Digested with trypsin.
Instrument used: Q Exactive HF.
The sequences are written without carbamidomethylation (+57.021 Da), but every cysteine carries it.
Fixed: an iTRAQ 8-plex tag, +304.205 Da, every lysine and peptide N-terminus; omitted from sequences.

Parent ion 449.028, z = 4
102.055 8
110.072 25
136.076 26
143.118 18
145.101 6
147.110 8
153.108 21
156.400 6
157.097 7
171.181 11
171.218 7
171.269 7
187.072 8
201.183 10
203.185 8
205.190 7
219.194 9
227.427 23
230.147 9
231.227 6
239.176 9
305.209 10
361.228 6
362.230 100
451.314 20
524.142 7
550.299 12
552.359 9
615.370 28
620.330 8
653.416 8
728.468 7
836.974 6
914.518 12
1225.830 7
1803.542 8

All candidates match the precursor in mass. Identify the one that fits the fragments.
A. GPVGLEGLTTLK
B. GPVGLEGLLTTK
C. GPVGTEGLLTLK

Choice B, GPVGLEGLLTTK.

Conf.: almost certain
Interpreted peaks: 102.055 imm. E, 305.209 cleaved tag, 362.230 b1+, 451.314 y1+, 552.359 y2+, 615.370 b4+, 653.416 y3+, 728.468 b5+, 914.518 b7+